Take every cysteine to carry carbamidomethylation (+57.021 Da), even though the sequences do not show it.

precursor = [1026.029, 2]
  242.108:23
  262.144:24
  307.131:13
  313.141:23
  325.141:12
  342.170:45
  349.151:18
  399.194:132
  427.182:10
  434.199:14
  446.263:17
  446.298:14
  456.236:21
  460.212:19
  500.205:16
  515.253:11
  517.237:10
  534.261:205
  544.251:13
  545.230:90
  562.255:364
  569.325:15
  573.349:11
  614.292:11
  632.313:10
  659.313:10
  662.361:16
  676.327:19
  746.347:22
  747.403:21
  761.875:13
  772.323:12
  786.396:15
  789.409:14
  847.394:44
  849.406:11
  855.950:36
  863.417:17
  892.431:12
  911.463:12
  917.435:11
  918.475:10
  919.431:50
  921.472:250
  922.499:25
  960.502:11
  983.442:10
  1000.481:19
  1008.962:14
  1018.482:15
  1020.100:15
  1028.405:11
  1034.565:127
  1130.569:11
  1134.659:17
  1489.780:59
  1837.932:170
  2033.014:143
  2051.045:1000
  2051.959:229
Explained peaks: 446.26 y4, 921.47 y8, 1034.57 y9, 1489.78 y14, 1837.93 y17, 342.17 b3, 399.19 b4, 562.26 b5, 659.31 b6, 746.35 b7, 847.39 b8, 1130.57 b11, 960.50 y18-NH3++, 544.25 b5-H2O, 545.23 b5-NH3, 1000.48 b10-NH3, 534.26 a5, 2051.05 parent, 349.15 internal QGY, 569.33 internal PSTAVL
Peptide candidates:
#1 NVQGYPSTAVLPYSQALSR | 90%
Theoretical neutral mass: 2050.0484 Da; Matched intensity: 73%; Bonds covered: 10 of 18; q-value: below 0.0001; Residues the ladder does not order: N1-V2, A9-V10, P12-Q15, A16-R19

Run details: The peptides result from digestion with trypsin.